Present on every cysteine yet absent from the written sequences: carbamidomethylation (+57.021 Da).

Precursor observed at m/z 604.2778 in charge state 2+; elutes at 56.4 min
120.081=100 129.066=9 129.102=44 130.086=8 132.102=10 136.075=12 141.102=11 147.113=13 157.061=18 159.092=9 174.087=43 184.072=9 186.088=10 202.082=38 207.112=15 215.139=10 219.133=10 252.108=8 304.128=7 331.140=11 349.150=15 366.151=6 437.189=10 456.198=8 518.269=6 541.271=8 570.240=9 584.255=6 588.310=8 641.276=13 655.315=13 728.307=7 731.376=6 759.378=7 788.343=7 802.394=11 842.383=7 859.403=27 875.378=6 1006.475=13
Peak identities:
y1 +L 132.102
y2 +S 219.133
y5 +HNA 541.271
y7 +GG 655.315
y9 +GF 859.403
y10 +F 1006.475
b2 +NS 202.082
b3 +F 349.150
y9-NH3 842.383
b2-H2O 184.072
b3-H2O 331.140
a2 174.087
internal NA 186.088
internal HN 252.108
internal GGHN 366.151
imm F 120.081
First choice: NSFGFGGHNASL (secure)
Modified residues: none; Formula: C53H74N16O17; Cleavages seen: 6 of 11; From protein: 3-oxoacyl-[acyl-carrier-protein] synthase 2 (Ferpe_0891, H9UBW0); Protein's organism: Fervidobacterium pennivorans; Order taken from the database: N1-S2, G4-F5, H8-A10

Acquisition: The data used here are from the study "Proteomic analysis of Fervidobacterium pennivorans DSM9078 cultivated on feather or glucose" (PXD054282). The sample derives from Fervidobacterium pennivorans DSM 9078. Conditions of this sample: strain: DSM 9078; genome: CP003260. Protein digestion was performed with trypsin. Instrument: Orbitrap Exploris 480.